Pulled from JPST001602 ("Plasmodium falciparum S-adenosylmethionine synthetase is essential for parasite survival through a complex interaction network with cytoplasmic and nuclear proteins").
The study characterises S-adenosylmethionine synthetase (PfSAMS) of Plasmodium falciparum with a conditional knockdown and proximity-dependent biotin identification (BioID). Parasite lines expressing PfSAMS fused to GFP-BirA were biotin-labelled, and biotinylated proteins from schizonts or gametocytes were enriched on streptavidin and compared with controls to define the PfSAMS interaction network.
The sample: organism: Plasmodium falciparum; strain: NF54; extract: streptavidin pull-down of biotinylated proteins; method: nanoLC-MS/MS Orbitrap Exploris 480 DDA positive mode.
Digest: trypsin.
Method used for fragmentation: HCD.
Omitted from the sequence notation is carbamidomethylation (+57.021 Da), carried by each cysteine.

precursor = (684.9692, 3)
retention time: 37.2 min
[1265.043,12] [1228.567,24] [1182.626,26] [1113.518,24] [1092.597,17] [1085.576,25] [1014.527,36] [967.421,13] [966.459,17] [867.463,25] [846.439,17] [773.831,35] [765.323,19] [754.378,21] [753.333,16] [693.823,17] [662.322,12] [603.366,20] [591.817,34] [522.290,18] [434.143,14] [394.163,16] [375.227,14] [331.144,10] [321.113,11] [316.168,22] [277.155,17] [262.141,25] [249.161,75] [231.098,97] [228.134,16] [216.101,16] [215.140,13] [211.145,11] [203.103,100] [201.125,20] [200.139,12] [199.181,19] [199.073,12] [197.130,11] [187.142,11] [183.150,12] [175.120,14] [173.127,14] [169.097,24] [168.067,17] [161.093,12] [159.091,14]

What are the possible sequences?
* TEYICGTDFFCHFIDK, very high, 99%

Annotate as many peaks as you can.
203.10 → a2
231.10 → b2
262.14 → y2
331.14 → internal ICG
375.23 → y3
394.16 → b3
522.29 → y4
693.82 → y11^2+
765.32 → y12-NH3^2+
773.83 → y12^2+
966.46 → y7
967.42 → y15-H2O^2+
1113.52 → y8
1228.57 → y9

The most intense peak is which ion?
Identity of m/z 203.103: a2 - the first 2 residues (TE), charge 1+, minus CO.

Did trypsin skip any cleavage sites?
No, none.

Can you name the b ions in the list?
b2 and b3.